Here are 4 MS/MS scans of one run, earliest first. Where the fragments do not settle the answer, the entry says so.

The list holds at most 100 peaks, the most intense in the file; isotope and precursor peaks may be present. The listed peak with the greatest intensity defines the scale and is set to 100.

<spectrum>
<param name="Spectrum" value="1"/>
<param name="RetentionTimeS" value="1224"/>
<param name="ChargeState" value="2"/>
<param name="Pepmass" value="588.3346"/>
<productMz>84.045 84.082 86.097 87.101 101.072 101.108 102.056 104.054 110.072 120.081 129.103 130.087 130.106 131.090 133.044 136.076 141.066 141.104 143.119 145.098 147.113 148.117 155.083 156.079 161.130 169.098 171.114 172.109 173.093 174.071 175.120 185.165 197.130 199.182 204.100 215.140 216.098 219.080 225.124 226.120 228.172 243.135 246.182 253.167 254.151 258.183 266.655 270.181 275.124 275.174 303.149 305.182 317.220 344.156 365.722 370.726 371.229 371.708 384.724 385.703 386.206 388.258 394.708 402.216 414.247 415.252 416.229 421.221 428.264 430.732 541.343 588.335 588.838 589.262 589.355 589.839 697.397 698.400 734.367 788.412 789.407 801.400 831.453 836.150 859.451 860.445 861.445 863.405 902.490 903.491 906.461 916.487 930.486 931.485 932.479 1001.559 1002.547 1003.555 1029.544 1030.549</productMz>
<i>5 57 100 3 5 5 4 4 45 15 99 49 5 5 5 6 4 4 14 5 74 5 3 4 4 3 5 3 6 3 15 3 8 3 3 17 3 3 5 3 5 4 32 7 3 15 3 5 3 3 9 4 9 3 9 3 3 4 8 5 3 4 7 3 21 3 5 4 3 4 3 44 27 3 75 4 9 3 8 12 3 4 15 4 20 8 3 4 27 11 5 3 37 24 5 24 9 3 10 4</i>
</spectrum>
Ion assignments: 84.082 [K-NH3 immonium], 86.097 [L/I immonium], 87.101 [L/I immonium iso1], 101.108 [K immonium], 129.103 [y1-H2O], 130.087 [y1-NH3], 130.106 [y1-H2O iso1], 131.090 [y1-NH3 iso1], 133.044 [C(cam) immonium], 147.113 [y1], 148.117 [y1 iso1], 228.172 [y2-H2O], 246.182 [y2], 253.167 [b2-NH3], 317.220 [y3], 385.703 [b7-H2O++], 386.206 [b7-H2O++ iso1], 388.258 [y4], 394.708 [b7++], 416.229 [y8-H2O++], 421.221 [b8-H2O++], 428.264 [b4], 541.343 [b5], 588.335 [precursor++], 588.838 [precursor++ iso1], 788.412 [b7], 831.453 [y8-H2O], 859.451 [b8], 902.490 [a9], 903.491 [a9 iso1], 930.486 [b9], 931.485 [b9 iso1], 1001.559 [a10], 1029.544 [b10], 1030.549 [b10 iso1]
Hits:
- LRGTISC(+57.02)AAVK (likely)
- LRGTLSC(+57.02)AAVK (long shot)

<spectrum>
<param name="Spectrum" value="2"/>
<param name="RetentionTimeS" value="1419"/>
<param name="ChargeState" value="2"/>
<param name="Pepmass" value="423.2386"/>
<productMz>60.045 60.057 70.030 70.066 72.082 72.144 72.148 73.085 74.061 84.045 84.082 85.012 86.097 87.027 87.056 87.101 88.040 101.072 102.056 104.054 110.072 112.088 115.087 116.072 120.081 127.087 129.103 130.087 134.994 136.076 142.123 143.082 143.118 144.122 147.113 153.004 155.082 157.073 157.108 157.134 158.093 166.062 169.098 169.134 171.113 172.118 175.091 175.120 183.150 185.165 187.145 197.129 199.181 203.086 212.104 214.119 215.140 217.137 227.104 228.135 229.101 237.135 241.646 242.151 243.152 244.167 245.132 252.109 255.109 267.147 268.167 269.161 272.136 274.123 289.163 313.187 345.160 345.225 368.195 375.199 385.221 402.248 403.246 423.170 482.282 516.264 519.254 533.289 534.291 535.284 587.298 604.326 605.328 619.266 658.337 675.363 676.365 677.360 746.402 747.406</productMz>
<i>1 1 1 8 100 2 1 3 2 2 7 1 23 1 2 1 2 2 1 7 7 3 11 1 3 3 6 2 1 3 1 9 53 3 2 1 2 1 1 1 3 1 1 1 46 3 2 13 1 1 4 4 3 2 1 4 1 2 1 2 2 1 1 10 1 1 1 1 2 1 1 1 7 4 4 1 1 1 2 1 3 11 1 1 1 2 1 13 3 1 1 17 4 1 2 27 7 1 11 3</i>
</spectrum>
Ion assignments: 72.082 [V immonium], 73.085 [V immonium iso1], 86.097 [L/I immonium], 87.056 [N immonium], 87.101 [L/I immonium iso1], 104.054 [M immonium], 112.088 [R-NH3 immonium], 115.087 [internal AA-CO], 143.082 [internal AA], 143.118 [a2], 144.122 [a2 iso1], 157.108 [y1-H2O], 158.093 [y1-NH3], 171.113 [b2], 172.118 [b2 iso1], 175.091 [internal AM-CO], 175.120 [y1], 203.086 [internal AM], 214.119 [internal AAA], 217.137 [internal ML-CO], 228.135 [internal LN], 242.151 [b3], 243.152 [b3 iso1], 245.132 [internal ML], 267.147 [y4++], 272.136 [y2-NH3], 274.123 [internal AAM], 289.163 [y2], 313.187 [b4], 345.160 [internal AAAM], 385.221 [y3-NH3], 402.248 [y3], 516.264 [y4-NH3], 533.289 [y4], 534.291 [y4 iso1], 587.298 [y5-NH3], 604.326 [y5], 605.328 [y5 iso1], 658.337 [y6-NH3], 675.363 [y6], 676.365 [y6 iso1], 746.402 [y7], 747.406 [y7 iso1]
Hits:
- VAAAMLNR (near certain)
PTMs: none
Calculated mass: 844.4589 Da
Bond coverage: 7 of 7
Order not shown by the fragments: none

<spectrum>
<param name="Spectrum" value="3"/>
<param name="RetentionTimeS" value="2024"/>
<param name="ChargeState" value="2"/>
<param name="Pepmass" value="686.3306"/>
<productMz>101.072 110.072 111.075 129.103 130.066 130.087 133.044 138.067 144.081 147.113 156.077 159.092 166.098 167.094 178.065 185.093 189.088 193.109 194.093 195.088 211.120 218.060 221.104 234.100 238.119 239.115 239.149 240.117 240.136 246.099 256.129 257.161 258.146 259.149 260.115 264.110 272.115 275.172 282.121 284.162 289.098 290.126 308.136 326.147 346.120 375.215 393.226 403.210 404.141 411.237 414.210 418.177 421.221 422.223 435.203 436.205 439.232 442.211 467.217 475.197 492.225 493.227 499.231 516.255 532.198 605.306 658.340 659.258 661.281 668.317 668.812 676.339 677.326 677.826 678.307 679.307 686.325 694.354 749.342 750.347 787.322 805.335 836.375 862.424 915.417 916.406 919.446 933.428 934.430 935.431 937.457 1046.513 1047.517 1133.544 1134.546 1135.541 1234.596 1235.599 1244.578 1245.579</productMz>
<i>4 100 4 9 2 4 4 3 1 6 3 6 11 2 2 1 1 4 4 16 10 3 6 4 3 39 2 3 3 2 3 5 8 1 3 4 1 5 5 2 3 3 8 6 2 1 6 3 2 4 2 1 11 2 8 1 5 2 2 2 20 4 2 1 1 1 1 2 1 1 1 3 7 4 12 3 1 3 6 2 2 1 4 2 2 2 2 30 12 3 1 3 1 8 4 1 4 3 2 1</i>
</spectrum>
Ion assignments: 101.072 [Q immonium], 110.072 [H immonium], 111.075 [H immonium iso1], 129.103 [y1-H2O], 130.087 [y1-NH3], 133.044 [C(cam) immonium], 147.113 [y1], 159.092 [W immonium], 185.093 [internal PS], 189.088 [internal TS], 211.120 [a2], 218.060 [internal GC(+57.02)], 221.104 [b2-H2O], 238.119 [internal PSA-H2O], 239.115 [b2], 240.117 [b2 iso1], 256.129 [internal PSA], 257.161 [y2-H2O], 258.146 [y2-NH3], 259.149 [y2-NH3 iso1], 275.172 [y2], 289.098 [internal C(+57.02)Q], 308.136 [b3-H2O], 326.147 [b3], 346.120 [internal GC(+57.02)Q], 404.141 [internal WGC(+57.02)], 411.237 [a4], 418.177 [y3-NH3], 421.221 [b4-H2O], 422.223 [b4-H2O iso1], 435.203 [y3], 436.205 [y3 iso1], 439.232 [b4], 442.211 [internal PSAW], 467.217 [y8++], 475.197 [y4-NH3], 492.225 [y4], 493.227 [y4 iso1], 499.231 [internal PSAWG], 532.198 [internal WGC(+57.02)Q], 605.306 [b6-H2O], 661.281 [y5-NH3], 676.339 [b7-H2O], 677.326 [precursor-H2O++], 677.826 [precursor-H2O++ iso1], 678.307 [y5], 679.307 [y5 iso1], 686.325 [precursor++], 694.354 [b7], 749.342 [y6], 750.347 [y6 iso1], 836.375 [y7], 862.424 [b8-H2O], 915.417 [y8-H2O], 916.406 [y8-NH3], 919.446 [b9-H2O], 933.428 [y8], 934.430 [y8 iso1], 935.431 [y8 iso2], 937.457 [b9], 1046.513 [y9], 1047.517 [y9 iso1], 1133.544 [y10], 1134.546 [y10 iso1], 1135.541 [y10 iso2], 1234.596 [y11], 1235.599 [y11 iso1]
Hits:
- HTSLPSAWGC(+57.02)QK (near certain)
PTMs: carbamidomethylation on C10
Calculated mass: 1370.6401 Da
Bond coverage: 11 of 11
Order not shown by the fragments: none

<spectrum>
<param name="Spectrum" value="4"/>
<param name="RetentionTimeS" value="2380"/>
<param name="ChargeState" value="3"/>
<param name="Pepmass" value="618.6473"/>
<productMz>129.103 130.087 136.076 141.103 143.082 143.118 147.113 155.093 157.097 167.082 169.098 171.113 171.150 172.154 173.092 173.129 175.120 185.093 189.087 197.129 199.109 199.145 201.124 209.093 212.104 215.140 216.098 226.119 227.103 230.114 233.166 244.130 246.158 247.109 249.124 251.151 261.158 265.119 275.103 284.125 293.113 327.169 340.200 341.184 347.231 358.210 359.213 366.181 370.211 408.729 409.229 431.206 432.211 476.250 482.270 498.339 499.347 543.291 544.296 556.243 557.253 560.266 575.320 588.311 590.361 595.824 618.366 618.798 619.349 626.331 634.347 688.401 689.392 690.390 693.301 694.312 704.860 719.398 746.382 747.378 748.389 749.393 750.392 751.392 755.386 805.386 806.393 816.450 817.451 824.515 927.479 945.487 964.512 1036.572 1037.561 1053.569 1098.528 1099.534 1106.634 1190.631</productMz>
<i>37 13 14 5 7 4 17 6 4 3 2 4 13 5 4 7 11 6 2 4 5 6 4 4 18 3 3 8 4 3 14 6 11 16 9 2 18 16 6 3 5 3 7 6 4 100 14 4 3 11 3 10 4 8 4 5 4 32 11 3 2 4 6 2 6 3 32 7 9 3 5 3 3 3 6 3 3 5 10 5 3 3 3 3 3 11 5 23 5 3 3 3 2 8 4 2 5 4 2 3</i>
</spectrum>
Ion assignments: 129.103 [y1-H2O], 130.087 [y1-NH3], 143.082 [b2], 147.113 [y1], 226.119 [b3-H2O], 230.114 [y5-NH3++], 244.130 [b3], 261.158 [y2], 327.169 [b4-H2O], 476.250 [y5], 575.320 [y6], 595.824 [y11++], 688.401 [y7], 704.860 [y13++], 746.382 [y14-H2O++], 755.386 [y14++], 1053.569 [y10], 1190.631 [y11]
Hits:
- AATTTSMHLDHLVSGANK (near certain)
PTMs: none
Calculated mass: 1852.9101 Da
Bond coverage: 11 of 17
Order not shown by the fragments: S6-M7, L9-H11, S14-A16

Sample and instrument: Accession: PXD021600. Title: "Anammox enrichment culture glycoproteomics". Species in the dataset: Candidatus Kuenenia stuttgartensis and Candidatus Brocadia sapporoensis. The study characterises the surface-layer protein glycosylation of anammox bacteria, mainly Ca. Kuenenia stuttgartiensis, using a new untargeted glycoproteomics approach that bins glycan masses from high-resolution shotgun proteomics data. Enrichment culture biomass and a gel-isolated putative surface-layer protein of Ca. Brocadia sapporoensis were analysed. Conditions of this sample: material: enrichment culture biomass. Protein cleavage by trypsin. The measurements used Q Exactive as the mass spectrometer and HCD for fragmentation.